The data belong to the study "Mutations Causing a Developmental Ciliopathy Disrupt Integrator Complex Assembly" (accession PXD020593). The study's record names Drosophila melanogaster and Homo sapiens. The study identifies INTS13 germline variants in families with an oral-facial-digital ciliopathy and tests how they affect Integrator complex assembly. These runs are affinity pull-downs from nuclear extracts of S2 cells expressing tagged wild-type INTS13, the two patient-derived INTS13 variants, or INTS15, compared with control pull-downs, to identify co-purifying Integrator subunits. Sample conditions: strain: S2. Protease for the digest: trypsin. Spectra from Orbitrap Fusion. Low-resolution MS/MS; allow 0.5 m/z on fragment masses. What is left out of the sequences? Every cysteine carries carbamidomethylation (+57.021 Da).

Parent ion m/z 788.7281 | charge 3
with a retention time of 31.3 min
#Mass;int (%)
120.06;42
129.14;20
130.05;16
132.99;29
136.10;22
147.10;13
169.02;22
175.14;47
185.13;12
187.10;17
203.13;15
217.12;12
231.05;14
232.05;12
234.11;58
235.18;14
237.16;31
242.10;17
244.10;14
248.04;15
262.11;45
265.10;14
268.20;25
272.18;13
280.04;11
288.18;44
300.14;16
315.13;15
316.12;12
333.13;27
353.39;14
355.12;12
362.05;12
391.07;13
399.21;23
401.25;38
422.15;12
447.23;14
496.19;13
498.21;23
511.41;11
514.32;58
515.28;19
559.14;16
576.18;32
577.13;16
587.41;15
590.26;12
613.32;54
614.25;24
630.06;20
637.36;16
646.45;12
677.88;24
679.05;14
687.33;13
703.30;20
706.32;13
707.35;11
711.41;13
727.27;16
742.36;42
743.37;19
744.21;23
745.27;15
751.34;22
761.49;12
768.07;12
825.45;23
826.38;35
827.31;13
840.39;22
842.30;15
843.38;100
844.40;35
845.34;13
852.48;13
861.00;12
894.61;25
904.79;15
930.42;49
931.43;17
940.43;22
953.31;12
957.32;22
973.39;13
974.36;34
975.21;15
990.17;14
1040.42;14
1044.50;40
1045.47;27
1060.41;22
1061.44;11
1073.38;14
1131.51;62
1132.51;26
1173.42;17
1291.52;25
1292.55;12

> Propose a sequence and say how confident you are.
NFANEPAVMVCSNSTEVLLLR [0.99]

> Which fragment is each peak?
120.06,imm(F)
175.14,y1
234.11,a2
262.11,b2
288.18,y2
315.13,b3-H2O
333.13,b3
401.25,y3
447.23,b4
514.32,y4
515.28,y4 13C
559.14,b5-NH3
576.18,b5
577.13,b5 13C
613.32,y5
614.25,y5 13C
646.45,y11 2+
727.27,b7-NH3
742.36,y6
743.37,y6 13C
744.21,b7
761.49,y13 2+ or b14 2+
825.45,y7-H2O
843.38,b8 or y7
930.42,y8
931.43,y8 13C
957.32,b9-NH3
974.36,b9
975.21,b9 13C
1044.50,y9
1045.47,y9 13C
1073.38,b10
1131.51,y10
1132.51,y10 13C
1291.52,y11
1292.55,y11 13C

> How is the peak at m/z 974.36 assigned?
Identity of m/z 974.36: b9 - the first 9 residues (NFANEPAVM), charge 1+.

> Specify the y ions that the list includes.
y1, y2, y3, y4, y5, y6, y8, y9, y10 and y11.

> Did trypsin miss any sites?
None were missed.

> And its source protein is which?
RNA helicase (fs(1)Yb, A0A075BHV8, Drosophila melanogaster), residues 635 to 655 (other genes whose proteins hold it: 1).